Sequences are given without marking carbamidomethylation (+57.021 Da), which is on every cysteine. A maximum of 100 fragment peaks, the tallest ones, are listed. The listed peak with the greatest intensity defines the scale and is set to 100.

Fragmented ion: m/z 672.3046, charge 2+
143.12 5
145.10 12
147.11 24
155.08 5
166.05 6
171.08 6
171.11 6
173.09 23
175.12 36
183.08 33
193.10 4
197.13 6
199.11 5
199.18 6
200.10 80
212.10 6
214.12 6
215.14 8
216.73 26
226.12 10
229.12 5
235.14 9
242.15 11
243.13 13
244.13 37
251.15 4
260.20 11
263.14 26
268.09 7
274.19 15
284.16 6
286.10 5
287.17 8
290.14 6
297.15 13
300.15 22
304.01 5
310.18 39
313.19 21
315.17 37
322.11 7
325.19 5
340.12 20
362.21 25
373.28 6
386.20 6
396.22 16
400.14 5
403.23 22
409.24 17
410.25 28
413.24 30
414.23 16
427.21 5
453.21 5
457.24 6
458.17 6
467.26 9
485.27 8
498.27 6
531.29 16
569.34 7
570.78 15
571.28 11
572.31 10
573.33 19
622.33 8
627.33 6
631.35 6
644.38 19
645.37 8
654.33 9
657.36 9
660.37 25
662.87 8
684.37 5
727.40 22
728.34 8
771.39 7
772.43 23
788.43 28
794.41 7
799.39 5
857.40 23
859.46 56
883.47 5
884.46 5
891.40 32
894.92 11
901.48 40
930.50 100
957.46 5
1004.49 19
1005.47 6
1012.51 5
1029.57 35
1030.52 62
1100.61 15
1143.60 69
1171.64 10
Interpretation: DSHLYFYQDR 0.90
Modified residues: none
Mass error: +0.3 ppm
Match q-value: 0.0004
From protein: Actin filament-associated protein 1-like 2 (AFAP1L2, Q17R10)
Organism: Bos taurus
Measured neutral mass: 1342.595 Da
What each peak is:
- 175.12: y1
- 290.14: y2
- 322.11: b3-H2O
- 340.12: b3
- 453.21: b4
- 571.28: y8++
- 728.34: y5
- 891.40: y6
- 1004.49: y7
Probably co-isolated: TAAAVAAQSGILDR, 2+, precursor 672.37. Ions: b2 173.09, b3 244.13, b4 315.17, y3 403.23, b5 414.23, b6 485.27, y6 660.37, b8 684.37, b9 771.39, y7 788.43, y8 859.46, y9 930.50, y10 1029.57, y11 1100.61, y12 1171.64

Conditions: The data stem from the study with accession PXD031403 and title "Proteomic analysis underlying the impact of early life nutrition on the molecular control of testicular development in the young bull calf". Organism: Bos taurus. Conditions of this sample: material: testes parenchyma. Digestion protease: trypsin. Instrument = Q Exactive; fragmentation = HCD.